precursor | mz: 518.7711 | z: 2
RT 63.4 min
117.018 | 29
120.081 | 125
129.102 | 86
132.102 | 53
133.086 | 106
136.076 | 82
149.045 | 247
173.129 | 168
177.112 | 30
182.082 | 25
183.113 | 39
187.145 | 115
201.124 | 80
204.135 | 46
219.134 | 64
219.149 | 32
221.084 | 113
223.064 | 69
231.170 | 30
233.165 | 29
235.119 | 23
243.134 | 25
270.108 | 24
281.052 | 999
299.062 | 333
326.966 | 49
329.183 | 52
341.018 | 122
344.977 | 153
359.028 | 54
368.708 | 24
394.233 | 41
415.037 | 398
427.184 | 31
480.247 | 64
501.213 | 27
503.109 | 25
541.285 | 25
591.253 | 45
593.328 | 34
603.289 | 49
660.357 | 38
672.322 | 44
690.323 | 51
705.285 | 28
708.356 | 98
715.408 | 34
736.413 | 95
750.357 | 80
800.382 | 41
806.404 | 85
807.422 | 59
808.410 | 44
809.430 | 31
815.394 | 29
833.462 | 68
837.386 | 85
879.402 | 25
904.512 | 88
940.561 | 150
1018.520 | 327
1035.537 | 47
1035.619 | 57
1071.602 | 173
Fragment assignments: {"y2": 204.14, "y4": 480.25, "y5": 593.33, "y6": 708.36, "y7": 807.42, "b3": 329.18, "y1-18": 129.10, "b4-17": 427.18, "b7-18": 815.39, "imm(F)": 120.08}
Best candidate: QTVDLFEGK
Reliability: 90%
Modified residues: none | Chemical formula: C46H73N11O16 | Error: +3.8 ppm | Matched intensity: 11% | Backbone bonds with an ion: 5 of 8 | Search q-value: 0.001 | Protein match: Transgelin (TAGLN, Q01995) | Species: Homo sapiens | Measured neutral mass: 1035.528 Da | Order not fixed by the main ion series: Q1-T2, F6-E7, G8-K9

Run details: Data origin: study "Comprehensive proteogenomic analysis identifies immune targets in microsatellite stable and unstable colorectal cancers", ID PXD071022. The sample analysed here came from Homo sapiens. Sample conditions: material: primary tumor tissue (colon); clinical group: colorectal adenocarcinoma; extract: HLA class I peptides (W6/32 immunoprecipitation). No protease step here; the peptides were measured undigested. Instrument | Orbitrap Ascend.